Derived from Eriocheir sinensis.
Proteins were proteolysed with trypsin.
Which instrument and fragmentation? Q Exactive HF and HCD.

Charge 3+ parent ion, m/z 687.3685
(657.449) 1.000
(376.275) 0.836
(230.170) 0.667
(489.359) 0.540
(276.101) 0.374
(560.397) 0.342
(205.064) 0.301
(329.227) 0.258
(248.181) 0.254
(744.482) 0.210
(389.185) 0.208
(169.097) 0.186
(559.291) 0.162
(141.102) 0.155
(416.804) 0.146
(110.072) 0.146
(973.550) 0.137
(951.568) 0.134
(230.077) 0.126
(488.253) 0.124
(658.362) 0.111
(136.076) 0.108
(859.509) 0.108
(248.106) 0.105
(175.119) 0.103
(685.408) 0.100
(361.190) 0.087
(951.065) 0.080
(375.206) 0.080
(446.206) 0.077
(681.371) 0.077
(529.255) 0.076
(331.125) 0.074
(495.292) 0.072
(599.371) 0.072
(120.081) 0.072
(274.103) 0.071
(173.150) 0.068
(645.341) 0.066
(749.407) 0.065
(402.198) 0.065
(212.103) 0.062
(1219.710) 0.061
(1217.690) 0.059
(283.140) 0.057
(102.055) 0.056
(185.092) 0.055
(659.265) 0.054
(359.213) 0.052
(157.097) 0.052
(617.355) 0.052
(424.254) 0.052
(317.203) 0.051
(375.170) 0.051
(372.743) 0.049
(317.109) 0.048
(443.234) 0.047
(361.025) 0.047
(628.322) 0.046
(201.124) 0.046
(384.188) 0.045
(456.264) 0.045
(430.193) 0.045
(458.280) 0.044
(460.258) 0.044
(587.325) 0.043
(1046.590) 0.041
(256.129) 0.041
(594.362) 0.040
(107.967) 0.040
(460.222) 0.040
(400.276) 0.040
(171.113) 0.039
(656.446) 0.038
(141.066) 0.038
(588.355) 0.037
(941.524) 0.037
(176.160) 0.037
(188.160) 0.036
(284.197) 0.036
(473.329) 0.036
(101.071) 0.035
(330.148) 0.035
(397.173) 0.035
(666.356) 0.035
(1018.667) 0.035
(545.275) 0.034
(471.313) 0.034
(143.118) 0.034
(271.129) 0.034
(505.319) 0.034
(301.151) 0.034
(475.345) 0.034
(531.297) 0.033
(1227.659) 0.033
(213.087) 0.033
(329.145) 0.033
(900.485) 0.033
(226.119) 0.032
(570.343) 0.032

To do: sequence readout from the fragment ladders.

A precursor at m/z 687.3685 with charge 3+ means a neutral mass of 2059.084 Da.

y-ion ladder, read starting at the C-terminus, from H2O plus a proton (19.018):
y1 376.275: +357.257 = K(+229.16)
y2 489.359: +113.084 = L/I
y3 560.397: +71.038 = A
y4 657.449: +97.052 = P
y5 744.482: +87.033 = S
y6 859.509: +115.027 = D
y7 973.550: +114.041 = N
From the last y ion to the whole peptide (MH+): 1086.54 = a gap, not read here

b ions read from the N-terminal end; the starting point is a proton (1.007):
b2 205.064: +204.057 = possibly G + M(+15.99) (order not shown)
b3 276.101: +71.037 = A
b4 389.185: +113.084 = L/I
b5 488.253: +99.068 = V
b6 559.291: +71.038 = A
b7 658.362: +99.071 = V

Between the cleavages of b 658.362 and y 973.550, by the precursor mass: 429.19 = a gap, not read here

Combined: <204.057>ALVAV<429.19>NDSPALK(+229.16). These steps give only the mass of each gap. Read L as L or I.

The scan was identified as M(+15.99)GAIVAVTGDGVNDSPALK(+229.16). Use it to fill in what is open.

204.057 Da is M(+15.99)G, whose residues add up to 204.057.
429.19 Da is TGDGV, whose residues add up to 429.186.
Total: 2059.082 Da calculated, 2059.084 Da from the precursor.

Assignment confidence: very strong, 99%
Annotated peaks: b2-CH4SO 141.066, int. PA-CO 141.102, int. VA-CO 143.118, int. GV 157.097, int. PA 169.097, int. VA 171.113, int. SP 185.092, int. VT 201.124, b2 205.064, b3-CH4SO 212.103, int. ND 230.077, cleaved tag 230.170, a3 248.106, int. SPA 256.129, int. TGD 274.103, b3 276.101, int. AIV 284.197, int. NDS 317.109, int. VND 329.145, y4^2 329.227, int. TGDG 331.125, a4 361.190, y5^2 372.743, y1 376.275, b4 389.185, b5-CH4SO 424.254, a5 460.258, b5 488.253, y2 489.359, b6-CH4SO 495.292, a6 531.297, b6 559.291, y3 560.397, b7-CH4SO 594.362, y4 657.449, b7 658.362, y5 744.482, y6 859.509, y7 973.550